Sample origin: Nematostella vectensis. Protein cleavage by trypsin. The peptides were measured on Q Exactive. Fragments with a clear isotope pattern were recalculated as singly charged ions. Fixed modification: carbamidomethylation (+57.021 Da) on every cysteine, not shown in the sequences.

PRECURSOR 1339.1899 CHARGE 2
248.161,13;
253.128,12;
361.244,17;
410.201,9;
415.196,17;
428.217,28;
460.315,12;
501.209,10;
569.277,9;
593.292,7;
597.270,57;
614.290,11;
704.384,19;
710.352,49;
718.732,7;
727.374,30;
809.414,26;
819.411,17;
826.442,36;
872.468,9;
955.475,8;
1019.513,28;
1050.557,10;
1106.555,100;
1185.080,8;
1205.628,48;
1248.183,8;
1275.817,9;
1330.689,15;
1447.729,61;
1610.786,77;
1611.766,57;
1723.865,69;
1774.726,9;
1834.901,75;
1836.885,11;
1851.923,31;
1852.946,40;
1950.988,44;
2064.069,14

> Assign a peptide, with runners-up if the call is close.
QALDWLVQLYNQVSSLDDEVLTK, 99%

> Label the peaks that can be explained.
248.161: y2
361.244: y3
410.201: b4-H2O
415.196: internal LDW
428.217: b4
460.315: y4
597.270: b5-NH3
614.290: b5
704.384: y6
710.352: b6-NH3
727.374: b6
809.414: b7-NH3
819.411: y7
826.442: b7
1019.513: y9
1050.557: b9-NH3
1106.555: y10
1205.628: y11
1330.689: precursor-NH3²⁺
1447.729: y13
1610.786: y14
1723.865: y15
1834.901: y16-NH3
1851.923: y16
1950.988: y17
2064.069: y18

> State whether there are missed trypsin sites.
No missed cleavages.

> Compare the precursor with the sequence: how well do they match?
Referenced to the computed m/z of 1339.1896, the error is +0.2 ppm.

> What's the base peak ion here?
m/z 1106.555 is labelled y10, which refers to the last 10 residues (SSLDDEVLTK), charge 1+.

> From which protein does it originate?
Uncharacterized protein (NEMVEDRAFT_v1g135950, A7SWX7), residues 537 to 559.